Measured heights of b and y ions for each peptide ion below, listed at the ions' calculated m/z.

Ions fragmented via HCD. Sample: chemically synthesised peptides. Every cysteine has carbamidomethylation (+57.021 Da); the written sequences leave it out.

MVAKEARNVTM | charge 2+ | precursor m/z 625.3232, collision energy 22
150.058 ... 5 <y1>
231.116 ... 26 <b2>
251.106 ... 18 <y2>
302.153 ... 13 <b3>
430.248 ... 8 <b4>
450.740 ... 5 <b8++>
464.217 ... 3 <y4>
474.750 ... 16 <y8++>
500.274 ... 61 <b9++>
510.269 ... 70 <y9++>
550.798 ... 100 <b10++>
559.291 ... 10 <b5>
559.803 ... 24 <y10++>
620.318 ... 7 <y5>
630.328 ... 5 <b6>
691.356 ... 17 <y6>
786.429 ... 4 <b7>
820.398 ... 28 <y7>
900.472 ... 3 <b8>
948.493 ... 10 <y8>
999.540 ... 10 <b9>
1019.530 ... 25 <y9>
1100.588 ... 2 <b10>

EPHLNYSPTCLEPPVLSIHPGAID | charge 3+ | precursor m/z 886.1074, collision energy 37
227.103 ... 35 <b2>
364.162 ... 24 <b3>
472.240 ... 100 <y5>
477.246 ... 15 <b4>
559.814 ... 22 <y11++>
591.289 ... 38 <b5>
608.340 ... 29 <y12++>
609.299 ... 43 <y6>
754.352 ... 29 <b6>
809.415 ... 25 <y8>
809.419 ... 25 <y15++>
841.384 ... 41 <b7>
922.499 ... 34 <y9>
1021.568 ... 15 <y10>
1118.620 ... 27 <y11>
1199.515 ... 18 <b10>
1215.673 ... 72 <y12>

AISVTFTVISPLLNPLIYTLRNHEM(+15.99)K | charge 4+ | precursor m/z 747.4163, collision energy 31
147.113 ... 8 <y1>
185.128 ... 48 <b2>
272.160 ... 14 <b3>
294.148 ... 9 <y2>
371.229 ... 3 <b4>
472.277 ... 5 <b5>
510.941 ... 4 <y12+++>
619.345 ... 6 <b6>
656.696 ... 41 <y16+++>
685.707 ... 16 <y17+++>
720.393 ... 11 <b7>
765.909 ... 55 <y12++>
819.461 ... 6 <b8>
822.930 ... 40 <y13++>
879.472 ... 40 <y14++>
936.014 ... 19 <y15++>
984.540 ... 100 <y16++>
1028.056 ... 61 <y17++>
1084.598 ... 36 <y18++>
1134.133 ... 8 <y19++>
1184.656 ... 8 <y20++>
1207.589 ... 9 <y9>
1530.810 ... 10 <y12>

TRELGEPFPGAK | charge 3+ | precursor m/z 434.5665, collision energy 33
147.113 ... 14 <y1>
186.616 ... 5 <y4++>
218.150 ... 5 <y2>
258.156 ... 3 <b2>
260.150 ... 1 <y5++>
275.171 ... 10 <y3>
279.156 ... 2 <b5++>
308.676 ... 27 <y6++>
343.677 ... 2 <b6++>
372.224 ... 100 <y4>
387.199 ... 15 <b3>
392.203 ... 3 <b7++>
458.250 ... 1 <y9++>
500.283 ... 15 <b4>
519.293 ... 14 <y5>
522.772 ... 1 <y10++>
557.304 ... 42 <b5>
578.293 ... 1 <b11++>
616.345 ... 34 <y6>
686.347 ... 37 <b6>
783.400 ... 1 <b7>
802.409 ... 1 <y8>

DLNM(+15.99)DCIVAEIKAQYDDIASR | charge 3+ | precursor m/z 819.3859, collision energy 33
175.119 ... 15 <y1>
229.118 ... 25 <b2>
262.151 ... 5 <y2>
333.188 ... 12 <y3>
343.161 ... 22 <b3>
446.272 ... 34 <y4>
490.197 ... 12 <b4>
561.299 ... 27 <y5>
583.794 ... 42 <y10++>
605.224 ... 5 <b5>
640.336 ... 26 <y11++>
676.326 ... 19 <y6>
704.857 ... 10 <y12++>
740.376 ... 46 <y13++>
789.910 ... 50 <y14++>
839.389 ... 38 <y7>
846.452 ... 20 <y15++>
878.338 ... 3 <b7>
926.467 ... 20 <y16++>
967.448 ... 41 <y8>
983.981 ... 25 <y17++>
1038.485 ... 100 <y9>
1057.498 ... 8 <y18++>
1114.520 ... 8 <y19++>
1166.580 ... 47 <y10>
1279.664 ... 20 <y11>
1408.707 ... 11 <y12>
1479.744 ... 19 <y13>
1578.812 ... 9 <y14>

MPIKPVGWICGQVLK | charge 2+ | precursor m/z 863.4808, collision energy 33
147.113 ... 8 <y1>
229.101 ... 20 <b2>
260.197 ... 9 <y2>
342.185 ... 66 <b3>
359.265 ... 3 <y3>
470.280 ... 16 <b4>
487.324 ... 2 <y4>
544.345 ... 6 <y5>
567.332 ... 2 <b5>
620.323 ... 2 <b11++>
628.845 ... 8 <y11++>
666.401 ... 4 <b6>
684.352 ... 5 <b12++>
692.892 ... 17 <y12++>
704.376 ... 15 <y6>
733.886 ... 2 <b13++>
797.961 ... 4 <y14++>
817.460 ... 10 <y7>
909.502 ... 3 <b8>
1003.539 ... 6 <y8>
1022.586 ... 5 <b9>
1060.561 ... 19 <y9>
1159.629 ... 5 <y10>
1256.682 ... 100 <y11>
1367.696 ... 5 <b12>
1384.777 ... 10 <y12>
1497.861 ... 3 <y13>

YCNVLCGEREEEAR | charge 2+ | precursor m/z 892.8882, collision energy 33
175.119 ... 40 <y1>
246.156 ... 100 <y2>
324.101 ... 36 <b2>
375.199 ... 18 <y3>
438.144 ... 30 <b3>
488.228 ... 4 <y8++>
504.241 ... 13 <y4>
537.213 ... 22 <b4>
568.243 ... 5 <y9++>
624.786 ... 7 <y10++>
633.284 ... 10 <y5>
650.297 ... 6 <b5>
674.320 ... 8 <y11++>
731.341 ... 11 <y12++>
789.385 ... 7 <y6>
810.327 ... 2 <b6>
811.357 ... 5 <y13++>
975.449 ... 4 <y8>
996.391 ... 2 <b8>
1135.480 ... 5 <y9>
1152.492 ... 3 <b9>
1248.564 ... 4 <y10>
1281.535 ... 8 <b10>
1410.578 ... 12 <b11>
1539.620 ... 38 <b12>
1610.657 ... 11 <b13>

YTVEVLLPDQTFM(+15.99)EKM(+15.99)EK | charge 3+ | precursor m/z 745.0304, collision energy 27
147.113 ... 4 <y1>
265.118 ... 49 <b2>
276.155 ... 2 <y2>
364.187 ... 6 <b3>
423.191 ... 5 <y3>
493.229 ... 23 <b4>
551.286 ... 4 <y4>
592.298 ... 7 <b5>
602.273 ... 5 <y9++>
659.786 ... 4 <y10++>
680.328 ... 3 <y5>
705.382 ... 6 <b6>
708.313 ... 100 <y11++>
764.855 ... 36 <y12++>
821.397 ... 33 <y13++>
870.931 ... 23 <y14++>
935.452 ... 22 <y15++>
974.432 ... 3 <y7>
984.986 ... 13 <y16++>
1035.510 ... 3 <y17++>
1075.480 ... 4 <y8>
1415.618 ... 27 <y11>
1528.702 ... 2 <y12>

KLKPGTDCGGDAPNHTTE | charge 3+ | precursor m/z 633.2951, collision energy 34
148.060 ... 37 <y1>
242.186 ... 50 <b2>
249.108 ... 36 <y2>
313.205 ... 1 <b6++>
349.659 ... 39 <y6++>
350.156 ... 19 <y3>
370.281 ... 40 <b3>
370.719 ... 33 <b7++>
385.177 ... 9 <y7++>
450.734 ... 12 <b8++>
479.245 ... 8 <b9++>
487.215 ... 34 <y4>
507.755 ... 8 <b10++>
524.355 ... 4 <b5>
565.269 ... 46 <b11++>
579.728 ... 5 <y11++>
600.788 ... 19 <b12++>
601.258 ... 18 <y5>
625.403 ... 8 <b6>
698.310 ... 100 <y6>
706.335 ... 23 <b14++>
740.430 ... 23 <b7>
764.802 ... 35 <y15++>
769.348 ... 39 <y7>
774.865 ... 9 <b15++>
825.389 ... 6 <b16++>
828.850 ... 17 <y16++>
884.374 ... 13 <y8>
885.392 ... 12 <y17++>
900.461 ... 7 <b8>
941.396 ... 18 <y9>
957.482 ... 6 <b9>
998.417 ... 29 <y10>
1014.504 ... 5 <b10>
1129.531 ... 9 <b11>
1158.448 ... 7 <y11>
1200.568 ... 9 <b12>